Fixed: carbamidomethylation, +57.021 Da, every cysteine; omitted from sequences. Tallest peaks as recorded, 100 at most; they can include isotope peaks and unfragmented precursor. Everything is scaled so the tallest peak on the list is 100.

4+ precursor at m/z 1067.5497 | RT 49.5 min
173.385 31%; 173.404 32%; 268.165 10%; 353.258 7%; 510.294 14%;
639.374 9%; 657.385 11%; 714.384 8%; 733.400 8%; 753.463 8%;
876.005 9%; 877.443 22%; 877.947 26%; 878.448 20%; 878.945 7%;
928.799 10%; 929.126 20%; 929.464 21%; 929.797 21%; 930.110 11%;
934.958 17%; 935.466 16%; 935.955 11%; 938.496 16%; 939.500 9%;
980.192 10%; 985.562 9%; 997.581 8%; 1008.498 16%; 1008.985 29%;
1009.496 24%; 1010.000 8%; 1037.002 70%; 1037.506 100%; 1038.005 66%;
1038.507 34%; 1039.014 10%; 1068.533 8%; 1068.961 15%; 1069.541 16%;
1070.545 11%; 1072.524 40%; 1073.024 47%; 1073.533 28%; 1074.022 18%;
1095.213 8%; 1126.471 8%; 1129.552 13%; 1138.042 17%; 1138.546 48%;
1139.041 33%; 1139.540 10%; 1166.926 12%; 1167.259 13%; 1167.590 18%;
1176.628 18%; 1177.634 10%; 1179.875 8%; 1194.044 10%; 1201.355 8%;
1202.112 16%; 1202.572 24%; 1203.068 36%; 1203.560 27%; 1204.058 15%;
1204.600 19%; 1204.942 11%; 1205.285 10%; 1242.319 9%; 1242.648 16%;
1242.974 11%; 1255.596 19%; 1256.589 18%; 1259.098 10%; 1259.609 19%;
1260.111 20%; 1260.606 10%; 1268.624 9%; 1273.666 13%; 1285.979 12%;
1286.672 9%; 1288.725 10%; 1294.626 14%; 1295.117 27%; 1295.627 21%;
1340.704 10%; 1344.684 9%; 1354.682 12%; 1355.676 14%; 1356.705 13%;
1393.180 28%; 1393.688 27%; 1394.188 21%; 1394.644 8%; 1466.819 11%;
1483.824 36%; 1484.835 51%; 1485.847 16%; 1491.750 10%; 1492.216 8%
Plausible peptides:
* SLTLELLNTSSKPVPVAIEMAGFN[+0.9840]GTLQVADMGPMHIVER - 90%
Modified residues: deamidation on N24
Theoretical neutral mass: 4266.1738 Da
Precursor error: -1.0 ppm
Taxon: Ferrimicrobium acidiphilum
Measured neutral mass: 4266.170 Da
Residues the ladder does not order: S1-L6, L7-T9, S10-V14, P15-V16, G25-Q28, A30-D31, G33-R40
Labelled peaks:
  268.165 int(PVA)
  510.294 int(PVAIE)
  639.374 b6-H2O
  657.385 b6
  876.005 b17²⁺
  877.443 y16²⁺
  877.947 y16²⁺ iso1
  878.448 y16²⁺ iso2
  878.945 y16²⁺ iso3
  928.799 y26³⁺
  929.126 y26³⁺ iso1
  929.464 y26³⁺ iso2
  929.797 y26³⁺ iso3
  934.958 y17²⁺
  935.466 y17²⁺ iso1
  938.496 y8
  939.500 y8 iso1
  985.562 b9
  1008.498 y18²⁺
  1037.002 y19²⁺
  1037.506 y19²⁺ iso1
  1038.005 y19²⁺ iso2
  1038.507 y19²⁺ iso3
  1069.541 y9
  1070.545 y9 iso1
  1072.524 y20²⁺
  1073.024 y20²⁺ iso1
  1073.533 y20²⁺ iso2
  1138.042 y21²⁺
  1194.044 y22-NH3²⁺
  1202.572 y22²⁺
  1203.068 y22²⁺ iso1
  1203.560 y22²⁺ iso2
  1204.058 y22²⁺ iso3
  1255.596 y11
  1256.589 y11 iso1
  1259.098 y23²⁺
  1259.609 y23²⁺ iso1
  1260.111 y23²⁺ iso2
  1260.606 y23²⁺ iso3
  1294.626 y24²⁺
  1295.117 y24²⁺ iso1
  1295.627 y24²⁺ iso2
  1354.682 y12
  1355.676 y12 iso1
  1466.819 b14-NH3
  1483.824 b14
  1484.835 b14 iso1
  1485.847 b14 iso2

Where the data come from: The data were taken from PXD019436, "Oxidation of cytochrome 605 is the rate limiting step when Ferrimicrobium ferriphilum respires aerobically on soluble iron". Sample source (organism): Ferrimicrobium acidiphilum DSM 19497. Conditions of this sample: run type: fraction series; strain: DSM 19497; material: cells; fraction: basic reverse phase fraction 03. Proteolytic enzyme: trypsin. Instrument and fragmentation method: Orbitrap Fusion, HCD.